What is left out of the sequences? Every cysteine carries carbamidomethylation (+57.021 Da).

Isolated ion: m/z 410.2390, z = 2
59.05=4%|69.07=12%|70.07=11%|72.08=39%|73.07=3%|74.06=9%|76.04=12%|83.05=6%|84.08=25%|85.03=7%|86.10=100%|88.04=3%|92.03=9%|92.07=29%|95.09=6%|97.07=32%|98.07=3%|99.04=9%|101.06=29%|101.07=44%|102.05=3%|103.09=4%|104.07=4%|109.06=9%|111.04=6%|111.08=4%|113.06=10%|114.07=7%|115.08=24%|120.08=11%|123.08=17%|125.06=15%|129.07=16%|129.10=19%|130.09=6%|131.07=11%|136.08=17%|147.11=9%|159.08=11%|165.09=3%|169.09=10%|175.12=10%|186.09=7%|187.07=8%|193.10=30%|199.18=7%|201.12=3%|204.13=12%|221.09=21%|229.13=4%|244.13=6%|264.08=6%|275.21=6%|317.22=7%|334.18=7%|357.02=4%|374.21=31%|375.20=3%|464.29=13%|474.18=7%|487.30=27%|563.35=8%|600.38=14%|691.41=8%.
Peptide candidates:
* GAGAVFLGK | 99%
Modifications: none | Molecular formula: C38H62N10O10 | Matched intensity: 38% | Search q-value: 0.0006 | Source protein: Glutamyl-tRNA(Gln) amidotransferase subunit A, chloroplastic/mitochondrial (GATA, A8IIN4) | Protein positions: 142-150 | Protein's organism: Chlamydomonas reinhardtii | Residues the ladder does not order: G1-A2
Peak labels:
59.05=4% <?>|69.07=12% <?>|70.07=11% <?>|72.08=39% <immonium V>|73.07=3% <?>|74.06=9% <?>|76.04=12% <?>|83.05=6% <?>|84.08=25% <immonium K-NH3>|85.03=7% <?>|86.10=100% <immonium L/I>|88.04=3% <?>|92.03=9% <?>|92.07=29% <?>|95.09=6% <?>|97.07=32% <?>|98.07=3% <?>|99.04=9% <?>|101.06=29% <?>|101.07=44% <a_2>|102.05=3% <?>|103.09=4% <?>|104.07=4% <?>|109.06=9% <?>|111.04=6% <?>|111.08=4% <?>|113.06=10% <?>|114.07=7% <?>|115.08=24% <?>|120.08=11% <immonium F>|123.08=17% <?>|125.06=15% <?>|129.07=16% <b_2>|129.10=19% <y_1-H2O>|130.09=6% <y_1-NH3>|131.07=11% <?>|136.08=17% <?>|147.11=9% <y_1>|159.08=11% <?>|165.09=3% <?>|169.09=10% <?>|175.12=10% <?>|186.09=7% <b_3>|187.07=8% <?>|193.10=30% <?>|199.18=7% <?>|201.12=3% <?>|204.13=12% <y_2>|221.09=21% <?>|229.13=4% <?>|244.13=6% <?>|264.08=6% <?>|275.21=6% <?>|317.22=7% <y_3>|334.18=7% <?>|357.02=4% <?>|374.21=31% <?>|375.20=3% <internal-GAVF>|464.29=13% <y_4>|474.18=7% <?>|487.30=27% <?>|563.35=8% <y_5>|600.38=14% <?>|691.41=8% <y_7>.

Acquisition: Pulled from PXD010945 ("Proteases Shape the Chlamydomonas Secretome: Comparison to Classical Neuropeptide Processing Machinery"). Species of origin: Chlamydomonas reinhardtii. Conditions of this sample: material: soluble secretome of mating gametes; extract: SDS-PAGE gel slice, tryptic digest. Protein cleavage by trypsin. What were the spectra measured on? Orbitrap Fusion.